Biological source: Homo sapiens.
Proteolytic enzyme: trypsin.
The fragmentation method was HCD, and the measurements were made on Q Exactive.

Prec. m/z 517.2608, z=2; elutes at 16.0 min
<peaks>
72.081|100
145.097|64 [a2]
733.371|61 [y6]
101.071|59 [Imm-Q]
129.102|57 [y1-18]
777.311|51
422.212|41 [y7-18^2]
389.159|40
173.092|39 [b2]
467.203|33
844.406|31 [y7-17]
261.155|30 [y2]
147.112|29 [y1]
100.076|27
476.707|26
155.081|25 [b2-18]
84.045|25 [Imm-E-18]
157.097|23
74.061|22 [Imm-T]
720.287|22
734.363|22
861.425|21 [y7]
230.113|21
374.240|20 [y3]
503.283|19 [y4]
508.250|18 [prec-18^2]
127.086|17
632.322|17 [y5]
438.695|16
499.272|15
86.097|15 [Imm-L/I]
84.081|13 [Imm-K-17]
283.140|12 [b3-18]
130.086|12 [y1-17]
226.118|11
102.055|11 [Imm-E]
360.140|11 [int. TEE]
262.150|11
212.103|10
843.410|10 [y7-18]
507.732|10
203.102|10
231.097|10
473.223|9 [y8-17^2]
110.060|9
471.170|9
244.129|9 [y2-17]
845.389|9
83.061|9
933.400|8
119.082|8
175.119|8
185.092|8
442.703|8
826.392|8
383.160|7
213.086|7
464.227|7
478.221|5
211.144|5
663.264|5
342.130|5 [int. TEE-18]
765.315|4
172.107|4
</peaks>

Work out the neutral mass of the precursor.
Computed: 1032.507 Da. Method: (m/z − 1.00728) × 2.

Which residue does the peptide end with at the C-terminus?
It is lysine (K).

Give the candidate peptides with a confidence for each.
ATQTEELNK
Reliability: 0.99

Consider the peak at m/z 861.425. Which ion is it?
Assignment for m/z 861.425: y7, i.e. the last 7 residues (QTEELNK), charge 1+.

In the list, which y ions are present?
y1, y2, y3, y4, y5, y6 and y7.

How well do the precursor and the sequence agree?
Using the theoretical m/z of 517.2617, one obtains an error of -1.6 ppm.